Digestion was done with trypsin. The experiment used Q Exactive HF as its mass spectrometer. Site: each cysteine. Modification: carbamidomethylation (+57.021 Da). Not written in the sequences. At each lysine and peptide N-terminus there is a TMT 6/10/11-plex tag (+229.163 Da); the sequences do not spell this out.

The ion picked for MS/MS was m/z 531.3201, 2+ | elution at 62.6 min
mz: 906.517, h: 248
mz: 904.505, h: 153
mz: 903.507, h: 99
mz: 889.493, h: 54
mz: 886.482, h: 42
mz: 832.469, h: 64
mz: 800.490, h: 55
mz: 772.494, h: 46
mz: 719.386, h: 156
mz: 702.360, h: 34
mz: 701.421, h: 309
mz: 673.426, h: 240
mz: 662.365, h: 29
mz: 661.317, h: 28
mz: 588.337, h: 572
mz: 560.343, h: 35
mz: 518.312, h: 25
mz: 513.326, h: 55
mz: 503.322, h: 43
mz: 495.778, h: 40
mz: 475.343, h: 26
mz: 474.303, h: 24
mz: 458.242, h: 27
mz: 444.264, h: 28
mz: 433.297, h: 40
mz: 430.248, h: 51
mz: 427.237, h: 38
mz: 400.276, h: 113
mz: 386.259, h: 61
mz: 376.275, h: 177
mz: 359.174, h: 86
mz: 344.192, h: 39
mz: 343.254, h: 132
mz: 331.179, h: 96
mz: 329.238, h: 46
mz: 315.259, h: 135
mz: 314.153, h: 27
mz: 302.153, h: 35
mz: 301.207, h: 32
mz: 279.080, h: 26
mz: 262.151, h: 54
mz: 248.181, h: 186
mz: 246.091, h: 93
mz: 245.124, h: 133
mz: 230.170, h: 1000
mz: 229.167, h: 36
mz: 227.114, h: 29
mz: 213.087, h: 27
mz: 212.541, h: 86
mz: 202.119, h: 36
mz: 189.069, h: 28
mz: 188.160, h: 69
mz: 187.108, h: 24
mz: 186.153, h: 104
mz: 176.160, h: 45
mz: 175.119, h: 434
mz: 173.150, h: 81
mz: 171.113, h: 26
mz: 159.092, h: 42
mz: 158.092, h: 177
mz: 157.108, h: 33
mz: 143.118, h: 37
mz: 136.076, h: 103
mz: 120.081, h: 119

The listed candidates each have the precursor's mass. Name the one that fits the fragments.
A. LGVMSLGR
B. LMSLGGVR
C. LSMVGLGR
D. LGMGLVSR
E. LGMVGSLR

The answer is D. Matched ions (b and y): 5 for A, 5 for B, 3 for C, 10 for D and 5 for E.

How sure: secure
Annotation: 157.108 (y1-H2O), 158.092 (y1-NH3), 175.119 (y1), 230.170 (cleaved tag), 245.124 (y2-NH3), 246.091 (GMG internal), 262.151 (y2), 302.153 (MGL internal), 315.259 (a1), 343.254 (b1), 344.192 (y3-NH3), 359.174 (GMGL internal), 400.276 (b2), 474.303 (y4), 503.322 (a3), 560.343 (a4), 588.337 (b4), 662.365 (y6), 673.426 (a5), 701.421 (b5), 702.360 (y7-NH3), 719.386 (y7), 772.494 (a6), 800.490 (b6)